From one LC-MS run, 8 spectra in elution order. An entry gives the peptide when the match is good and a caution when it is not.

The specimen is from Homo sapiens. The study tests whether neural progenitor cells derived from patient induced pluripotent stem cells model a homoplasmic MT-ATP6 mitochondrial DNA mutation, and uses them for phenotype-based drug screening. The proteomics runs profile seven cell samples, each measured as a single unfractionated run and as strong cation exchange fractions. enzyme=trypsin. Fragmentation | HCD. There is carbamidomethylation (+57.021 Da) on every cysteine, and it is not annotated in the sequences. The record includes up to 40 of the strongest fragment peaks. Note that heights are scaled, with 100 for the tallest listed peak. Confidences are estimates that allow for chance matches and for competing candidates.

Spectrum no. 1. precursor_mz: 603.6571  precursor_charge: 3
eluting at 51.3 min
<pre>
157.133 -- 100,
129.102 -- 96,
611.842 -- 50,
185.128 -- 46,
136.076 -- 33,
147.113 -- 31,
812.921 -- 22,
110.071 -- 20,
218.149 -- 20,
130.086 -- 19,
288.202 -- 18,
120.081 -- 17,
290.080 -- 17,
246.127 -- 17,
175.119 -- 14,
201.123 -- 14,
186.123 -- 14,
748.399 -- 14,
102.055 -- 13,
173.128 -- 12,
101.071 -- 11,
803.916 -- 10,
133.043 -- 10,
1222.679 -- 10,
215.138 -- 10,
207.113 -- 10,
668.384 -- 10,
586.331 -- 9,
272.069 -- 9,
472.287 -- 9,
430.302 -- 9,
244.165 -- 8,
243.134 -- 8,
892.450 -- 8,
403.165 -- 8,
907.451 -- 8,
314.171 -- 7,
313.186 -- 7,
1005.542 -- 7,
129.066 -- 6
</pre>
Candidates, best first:
  ALECLPSKEHVDVIAK 0.90
Mods: only the fixed ones
Share of listed intensity explained: 74%
Bonds covered: 7 of 15
Residues whose order the peaks leave open: A1-L2, P6-D12, V13-I14
Labelled peaks: 147.11: y1; 218.15: y2; 430.30: y4; 1222.68: y11; 611.84: y11^2; 668.38: y12^2; 748.40: y13^2; 812.92: y14^2; 185.13: b2; 314.17: b3; 129.10: y1-H2O; 130.09: y1-NH3; 201.12: y2-NH3; 803.92: y14-H2O^2; 157.13: a2; 215.14: int. LE-CO; 243.13: int. LE; 272.07: int. EC-H2O; 290.08: int. EC; 313.19: int. PSK; 403.17: int. LEC; 102.06: immonium E; 110.07: immonium H; 133.04: immonium C(cam)

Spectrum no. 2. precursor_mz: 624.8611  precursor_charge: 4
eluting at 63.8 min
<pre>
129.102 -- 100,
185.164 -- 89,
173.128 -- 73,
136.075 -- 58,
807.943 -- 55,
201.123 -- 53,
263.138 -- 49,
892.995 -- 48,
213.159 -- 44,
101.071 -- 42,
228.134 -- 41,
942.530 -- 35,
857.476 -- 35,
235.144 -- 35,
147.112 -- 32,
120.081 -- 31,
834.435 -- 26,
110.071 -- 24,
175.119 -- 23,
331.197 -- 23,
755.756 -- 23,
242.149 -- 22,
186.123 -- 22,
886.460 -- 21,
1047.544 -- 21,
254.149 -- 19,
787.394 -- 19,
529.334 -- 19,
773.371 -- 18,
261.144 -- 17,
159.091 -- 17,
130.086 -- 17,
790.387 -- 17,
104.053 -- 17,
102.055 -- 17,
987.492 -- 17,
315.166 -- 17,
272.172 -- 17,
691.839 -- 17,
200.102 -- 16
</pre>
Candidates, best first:
  VLQATVVAVGSGSKGKGGEIQPVSVK selected as M+1 0.90
Mods: none
Share of listed intensity explained: 46%
Bonds covered: 7 of 25
Residues whose order the peaks leave open: V1-L2, Q3-V6, G10-Q21, P22-V25
Labelled peaks: 147.11: y1; 529.33: y5; 807.94: y17^2; 857.48: y18^2; 893.00: y19^2; 942.53: y20^2; 213.16: b2; 129.10: y1-H2O; 130.09: y1-NH3; 185.16: a2; 228.13: int. AVG; 315.17: int. AVGS; 101.07: immonium Q; 102.06: immonium E

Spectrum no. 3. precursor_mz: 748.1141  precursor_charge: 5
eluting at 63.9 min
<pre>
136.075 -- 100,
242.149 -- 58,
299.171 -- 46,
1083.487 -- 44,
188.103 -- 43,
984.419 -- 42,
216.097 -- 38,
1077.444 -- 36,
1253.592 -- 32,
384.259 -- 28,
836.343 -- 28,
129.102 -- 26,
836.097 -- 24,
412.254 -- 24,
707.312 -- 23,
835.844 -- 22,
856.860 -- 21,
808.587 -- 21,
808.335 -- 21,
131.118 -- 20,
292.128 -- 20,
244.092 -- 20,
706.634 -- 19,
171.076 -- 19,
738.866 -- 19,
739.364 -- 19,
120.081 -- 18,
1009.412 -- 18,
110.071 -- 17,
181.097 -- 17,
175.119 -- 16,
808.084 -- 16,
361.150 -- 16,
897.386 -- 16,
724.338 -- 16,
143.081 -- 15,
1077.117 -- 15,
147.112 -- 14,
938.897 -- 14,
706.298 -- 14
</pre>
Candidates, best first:
  NTYQGFNGMDRDYGPGSYGGMDRDYGHGSYGGQR selected as M+1 0.50
  NTYQGFN(deam)GMDRDYGPGSYGGMDRDYGHGSYGGQR 0.05
The 1 Da shift has two readings: isotope or deamidation.
Labelled peaks (first sequence): 175.12: y1; 724.34: y7; 856.86: y16^2; 706.30: y20^3; 1077.12: y30^3; 216.10: b2; 707.31: y7-NH3; 361.15: b3-H2O; 808.34: b7-NH3; 188.10: a2; 110.07: immonium H; 120.08: immonium F; 136.08: immonium Y; 706.63: y20^3 M+1; 1077.44: y30^3 M+1

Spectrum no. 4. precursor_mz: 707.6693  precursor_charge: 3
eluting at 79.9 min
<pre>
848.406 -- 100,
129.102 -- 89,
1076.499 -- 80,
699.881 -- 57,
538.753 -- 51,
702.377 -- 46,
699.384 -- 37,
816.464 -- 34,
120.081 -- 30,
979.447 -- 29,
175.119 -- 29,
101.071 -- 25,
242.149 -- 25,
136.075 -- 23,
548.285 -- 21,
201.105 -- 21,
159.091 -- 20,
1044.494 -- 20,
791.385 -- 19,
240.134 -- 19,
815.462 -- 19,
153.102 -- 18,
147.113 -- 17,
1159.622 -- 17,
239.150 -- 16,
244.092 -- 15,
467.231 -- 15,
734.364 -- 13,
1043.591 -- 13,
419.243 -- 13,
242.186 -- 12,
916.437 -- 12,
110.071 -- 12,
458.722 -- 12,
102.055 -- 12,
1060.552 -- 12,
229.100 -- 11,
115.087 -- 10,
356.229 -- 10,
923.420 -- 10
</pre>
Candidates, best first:
  LKNTSEQDQPMGGWEMIR selected as M+1 0.90
Mods: none
Share of listed intensity explained: 50%
Bonds covered: 11 of 17
Residues whose order the peaks leave open: L1-K2, T4-D8, M16-I17
Labelled peaks: 175.12: y1; 419.24: y3; 548.29: y4; 734.36: y5; 791.39: y6; 848.41: y7; 979.45: y8; 1076.50: y9; 538.75: y9^2; 242.19: b2; 356.23: b3; 916.44: b8; 458.72: b8^2; 1044.49: b9; 201.11: int. PM-CO; 229.10: int. PM; 244.09: int. QD; 101.07: immonium Q; 102.06: immonium E; 159.09: immonium W

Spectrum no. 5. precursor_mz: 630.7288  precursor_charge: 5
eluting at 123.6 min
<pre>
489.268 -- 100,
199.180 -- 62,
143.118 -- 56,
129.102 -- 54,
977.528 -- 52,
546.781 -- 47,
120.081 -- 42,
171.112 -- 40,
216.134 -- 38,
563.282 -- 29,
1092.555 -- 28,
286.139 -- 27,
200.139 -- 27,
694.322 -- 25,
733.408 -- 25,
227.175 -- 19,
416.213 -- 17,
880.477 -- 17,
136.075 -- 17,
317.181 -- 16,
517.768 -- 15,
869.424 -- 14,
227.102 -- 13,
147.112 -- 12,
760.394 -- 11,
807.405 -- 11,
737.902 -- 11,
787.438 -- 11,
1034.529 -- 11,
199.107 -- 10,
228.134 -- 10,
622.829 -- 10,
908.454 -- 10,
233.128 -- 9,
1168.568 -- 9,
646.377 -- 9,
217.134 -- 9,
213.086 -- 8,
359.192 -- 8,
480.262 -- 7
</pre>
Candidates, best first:
  LLSKTPELNLDQFHDKTPYTIMFGPDK selected as M+1 0.90
Mods: none
Share of listed intensity explained: 36%
Bonds covered: 10 of 26
Residues whose order the peaks leave open: S3-T5, P6-T17, P18-Y19, P25-D26
Labelled peaks: 147.11: y1; 359.19: y3; 416.21: y4; 563.28: y5; 694.32: y6; 807.41: y7; 908.45: y8; 1168.57: y10; 869.42: y22^3; 227.18: b2; 129.10: y1-H2O; 199.18: a2; 317.18: int. SKT; 120.08: immonium F; 136.08: immonium Y

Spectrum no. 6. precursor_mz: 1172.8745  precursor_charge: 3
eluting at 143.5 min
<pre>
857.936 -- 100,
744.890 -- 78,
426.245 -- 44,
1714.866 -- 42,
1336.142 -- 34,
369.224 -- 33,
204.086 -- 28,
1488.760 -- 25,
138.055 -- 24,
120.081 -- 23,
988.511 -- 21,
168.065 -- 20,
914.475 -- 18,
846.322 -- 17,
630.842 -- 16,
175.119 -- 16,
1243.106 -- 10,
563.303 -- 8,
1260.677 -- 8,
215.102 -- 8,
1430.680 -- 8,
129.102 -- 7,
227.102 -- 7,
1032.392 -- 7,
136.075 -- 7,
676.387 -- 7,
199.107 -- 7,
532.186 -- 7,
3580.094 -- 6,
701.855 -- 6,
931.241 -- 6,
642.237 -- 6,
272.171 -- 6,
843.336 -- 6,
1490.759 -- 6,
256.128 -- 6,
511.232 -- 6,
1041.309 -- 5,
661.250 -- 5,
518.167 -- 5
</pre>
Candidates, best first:
  VDSDDQWGEYSCVFLPEPMGTANIQLHGPPR selected as M+1 0.90
Mods: only the fixed ones
Share of listed intensity explained: 70%
Bonds covered: 14 of 30
Residues whose order the peaks leave open: V1-D2, S3-D5, Q6-W7, G8-E9, Y10-F14, P16-E17, P18-M19, G20-Q25
Labelled peaks: 175.12: y1; 272.17: y2; 369.22: y3; 426.25: y4; 563.30: y5; 676.39: y6; 1260.68: y12; 630.84: y12^2; 1488.76: y14; 744.89: y14^2; 1714.87: y16; 857.94: y16^2; 914.48: y17^2; 215.10: b2; 532.19: b5; 846.32: b7; 1032.39: b9; 642.24: b6-H2O; 199.11: int. PE-CO; 227.10: int. PE; 120.08: immonium F; 136.08: immonium Y

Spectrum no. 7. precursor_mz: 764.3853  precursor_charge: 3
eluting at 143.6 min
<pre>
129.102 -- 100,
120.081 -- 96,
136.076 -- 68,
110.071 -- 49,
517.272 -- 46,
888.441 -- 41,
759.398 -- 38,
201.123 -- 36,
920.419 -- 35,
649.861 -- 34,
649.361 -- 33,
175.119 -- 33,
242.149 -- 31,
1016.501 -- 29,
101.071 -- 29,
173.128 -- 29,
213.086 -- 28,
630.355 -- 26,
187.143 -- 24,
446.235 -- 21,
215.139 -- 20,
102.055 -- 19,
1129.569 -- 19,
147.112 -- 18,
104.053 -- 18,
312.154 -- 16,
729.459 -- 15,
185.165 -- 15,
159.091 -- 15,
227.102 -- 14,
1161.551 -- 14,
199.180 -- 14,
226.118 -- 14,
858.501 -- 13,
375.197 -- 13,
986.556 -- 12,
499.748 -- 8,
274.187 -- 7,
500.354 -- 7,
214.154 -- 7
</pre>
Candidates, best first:
  LKSMEAEMIQLQEELAAAER selected as M+1 0.90
Mods: none
Share of listed intensity explained: 33%
Bonds covered: 10 of 19
Residues whose order the peaks leave open: L1-M8, I9-Q10, A18-E19
Labelled peaks: 175.12: y1; 375.20: y3; 446.24: y4; 517.27: y5; 630.36: y6; 759.40: y7; 888.44: y8; 1016.50: y9; 920.42: b8; 1161.55: b10; 499.75: y9-H2O^2; 101.07: immonium Q; 102.06: immonium E; 104.05: immonium M

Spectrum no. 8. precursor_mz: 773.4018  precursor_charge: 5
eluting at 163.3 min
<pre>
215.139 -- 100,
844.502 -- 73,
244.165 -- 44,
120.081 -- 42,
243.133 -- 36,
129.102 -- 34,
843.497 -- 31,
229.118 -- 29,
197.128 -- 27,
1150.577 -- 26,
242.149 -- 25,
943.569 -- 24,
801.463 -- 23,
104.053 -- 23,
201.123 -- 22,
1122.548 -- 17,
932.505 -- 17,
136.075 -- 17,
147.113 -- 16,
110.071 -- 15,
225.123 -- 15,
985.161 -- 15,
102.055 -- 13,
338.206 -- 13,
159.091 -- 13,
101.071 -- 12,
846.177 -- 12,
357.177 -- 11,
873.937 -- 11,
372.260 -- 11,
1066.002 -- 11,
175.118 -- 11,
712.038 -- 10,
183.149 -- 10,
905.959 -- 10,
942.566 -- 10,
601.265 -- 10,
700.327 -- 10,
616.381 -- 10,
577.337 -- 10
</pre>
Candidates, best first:
  EIIQDVTLHDLDVANARPQGGQDILSMMGQLMKPK selected as M+1 0.60
Labelled peaks: 147.11: y1; 244.17: y2; 372.26: y3; 616.38: y5; 801.46: y7; 932.51: y8; 1150.58: y10; 243.13: b2; 129.10: y1-H2O; 225.12: b2-H2O; 338.21: b3-H2O; 102.06: a1; 215.14: a2; 201.12: int. VT; 229.12: int. DL; 242.15: int. IQ; 357.18: int. IQD; 101.07: immonium Q; 104.05: immonium M; 110.07: immonium H